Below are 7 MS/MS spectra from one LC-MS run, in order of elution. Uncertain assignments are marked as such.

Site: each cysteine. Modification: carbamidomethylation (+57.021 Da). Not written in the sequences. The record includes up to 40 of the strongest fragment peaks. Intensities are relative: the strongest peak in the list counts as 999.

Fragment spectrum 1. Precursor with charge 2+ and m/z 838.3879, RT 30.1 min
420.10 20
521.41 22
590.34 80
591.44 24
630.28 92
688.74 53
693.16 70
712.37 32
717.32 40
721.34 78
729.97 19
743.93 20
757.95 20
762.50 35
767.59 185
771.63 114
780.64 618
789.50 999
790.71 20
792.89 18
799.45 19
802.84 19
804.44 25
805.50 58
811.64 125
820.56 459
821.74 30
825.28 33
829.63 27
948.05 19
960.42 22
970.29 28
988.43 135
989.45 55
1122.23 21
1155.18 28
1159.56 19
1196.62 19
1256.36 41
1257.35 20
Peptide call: FSGKTS[Phospho]PSSSPASLSR 0.98
Annotated peaks:
420.10  b4
521.41  b5
590.34  b6-H3PO4
591.44  b6-H3PO4 isotope
630.28  y6
717.32  y7
721.34  y14 2+
789.50  parent-H3PO4 2+
804.44  y8
970.29  y10-H2O
988.43  y10
989.45  y10 isotope
1256.36  y12
1257.35  y12 isotope

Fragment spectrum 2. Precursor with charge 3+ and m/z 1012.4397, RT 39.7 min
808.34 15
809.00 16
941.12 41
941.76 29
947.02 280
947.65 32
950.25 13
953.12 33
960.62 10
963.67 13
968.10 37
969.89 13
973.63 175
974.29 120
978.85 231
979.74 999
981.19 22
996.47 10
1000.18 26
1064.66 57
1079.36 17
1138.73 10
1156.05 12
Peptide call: NRMGS[Phospho]GGS[Phospho]GDGPSVSWSQQTRPAAAVTGR as its M+1 isotope 0.50
Annotated peaks:
941.12  y18-H2O 2+
974.29  y28 3+
978.85  y19 2+
979.74  parent-H3PO4 3+
981.19  b10-H3PO4
1064.66  y21 2+

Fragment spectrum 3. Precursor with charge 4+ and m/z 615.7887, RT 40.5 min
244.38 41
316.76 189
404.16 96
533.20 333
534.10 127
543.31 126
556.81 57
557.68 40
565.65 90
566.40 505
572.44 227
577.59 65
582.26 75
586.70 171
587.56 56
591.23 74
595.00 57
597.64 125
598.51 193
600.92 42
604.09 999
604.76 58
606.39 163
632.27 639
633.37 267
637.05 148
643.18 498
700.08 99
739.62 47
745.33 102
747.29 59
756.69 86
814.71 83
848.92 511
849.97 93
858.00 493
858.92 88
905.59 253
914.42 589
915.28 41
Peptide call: VKATS[Phospho]PKS[Phospho]PSAALNDSLVECPK as its M+1 isotope 0.60; VKATSPKS[Phospho]PS[Phospho]AALNDSLVECPK as its M+1 isotope 0.10; VKATS[Phospho]PKSPS[Phospho]AALNDSLVECPK as its M+1 isotope 0.10; VKAT[Phospho]SPKS[Phospho]PSAALNDSLVECPK as its M+1 isotope 0.05
Annotated peaks (top candidate):
244.38  y2
316.76  y5 2+
404.16  y3
533.20  y4
534.10  y4 isotope
543.31  b15 3+
566.40  b6-H3PO4 or b16-H2O 3+
572.44  b10 2+ or b16 3+
577.59  b17-H3PO4 3+
591.23  parent-H3PO4 4+
632.27  y5
633.37  y5 isotope
643.18  b12 2+ or b18 3+
700.08  b13 2+
745.33  y6
756.69  b14 2+
814.71  b15 2+
848.92  b16-H2O 2+
858.00  b16 2+
905.59  b17-H2O 2+
914.42  b17 2+

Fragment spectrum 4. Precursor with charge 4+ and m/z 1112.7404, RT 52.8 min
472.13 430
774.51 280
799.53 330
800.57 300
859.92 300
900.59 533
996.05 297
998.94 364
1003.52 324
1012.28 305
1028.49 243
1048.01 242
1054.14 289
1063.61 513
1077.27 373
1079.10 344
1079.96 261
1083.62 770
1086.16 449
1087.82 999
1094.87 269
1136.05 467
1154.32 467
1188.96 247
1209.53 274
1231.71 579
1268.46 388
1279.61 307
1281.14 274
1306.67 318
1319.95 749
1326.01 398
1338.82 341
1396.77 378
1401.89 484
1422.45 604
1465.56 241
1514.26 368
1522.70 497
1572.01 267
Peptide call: none found

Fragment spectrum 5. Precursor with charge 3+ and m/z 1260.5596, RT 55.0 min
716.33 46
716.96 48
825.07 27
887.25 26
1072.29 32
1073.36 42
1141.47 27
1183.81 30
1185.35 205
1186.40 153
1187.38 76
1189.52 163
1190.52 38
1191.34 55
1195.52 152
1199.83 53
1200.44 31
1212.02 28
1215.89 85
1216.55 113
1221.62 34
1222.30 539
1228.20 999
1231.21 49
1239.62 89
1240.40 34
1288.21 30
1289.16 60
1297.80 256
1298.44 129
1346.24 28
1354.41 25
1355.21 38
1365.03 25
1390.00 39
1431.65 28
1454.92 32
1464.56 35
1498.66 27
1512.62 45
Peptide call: HNLFEDNMALPSES[Phospho]VSS[Phospho]LTDLKTAMGSNQASPAR as its M+1 isotope 0.20; HNLFEDNMALPSES[Phospho]VS[Phospho]SLTDLKTAMGSNQASPAR as its M+1 isotope 0.15; HNLFEDNMALPSESVS[Phospho]S[Phospho]LTDLKTAMGSNQASPAR as its M+1 isotope 0.15; HNLFEDNMALPSES[Phospho]VSSLT[Phospho]DLKTAMGSNQASPAR as its M+1 isotope 0.05
Annotated peaks (top candidate):
716.33  y14 2+
1185.35  b10
1186.40  b10 isotope
1222.30  b21-H2O 2+
1231.21  b21 2+
1297.80  y24 2+
1354.41  y25 2+
1431.65  y14
1498.66  b13

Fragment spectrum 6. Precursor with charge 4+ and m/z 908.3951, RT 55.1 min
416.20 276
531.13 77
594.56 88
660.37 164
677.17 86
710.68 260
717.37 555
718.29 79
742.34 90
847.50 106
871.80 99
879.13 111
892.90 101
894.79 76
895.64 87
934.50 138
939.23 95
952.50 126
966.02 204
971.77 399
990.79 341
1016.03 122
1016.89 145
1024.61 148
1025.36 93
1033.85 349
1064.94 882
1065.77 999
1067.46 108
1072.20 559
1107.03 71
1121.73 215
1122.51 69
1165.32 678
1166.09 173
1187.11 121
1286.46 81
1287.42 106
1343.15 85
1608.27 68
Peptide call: GKDETDS[Phospho]PTVHLGLDS[Phospho]DSESELVIDLGEDPSGR as its M+1 isotope 0.25; GKDETDS[Phospho]PTVHLGLDSDS[Phospho]ESELVIDLGEDPSGR as its M+1 isotope 0.15; GKDETDS[Phospho]PTVHLGLDSDSES[Phospho]ELVIDLGEDPSGR as its M+1 isotope 0.15; GKDET[Phospho]DS[Phospho]PTVHLGLDSDSESELVIDLGEDPSGR as its M+1 isotope 0.10
Annotated peaks (top candidate):
416.20  y4
660.37  y6
717.37  y7
718.29  y7 isotope
939.23  b26-H3PO4 3+
971.77  b26 3+
990.79  b27 3+
1033.85  y28 3+ or b28 3+
1286.46  b23 2+
1343.15  b24 2+

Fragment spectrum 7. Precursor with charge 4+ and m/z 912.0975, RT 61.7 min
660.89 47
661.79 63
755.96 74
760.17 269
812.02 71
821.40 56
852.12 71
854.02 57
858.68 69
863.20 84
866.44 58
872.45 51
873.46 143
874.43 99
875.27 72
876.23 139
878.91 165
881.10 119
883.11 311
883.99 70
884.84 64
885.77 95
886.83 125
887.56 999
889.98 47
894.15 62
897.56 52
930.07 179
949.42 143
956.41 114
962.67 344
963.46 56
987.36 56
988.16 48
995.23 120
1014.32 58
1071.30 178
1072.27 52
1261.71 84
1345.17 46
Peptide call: CNQFVDCEDASDEMNCSATDCSSY[Phospho]FRLGVK 0.30
Annotated peaks:
962.67  y7

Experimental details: The sample derives from Mus musculus. Sample conditions: run type: fraction series; material: testis; extract: phosphopeptides, SCX-IMAC enrichment; fraction: 9. Protein digestion was performed with trypsin. MS instrument: LTQ Orbitrap | fragmentation: CID. Fragments were measured at unit resolution, so match them within 0.5 m/z.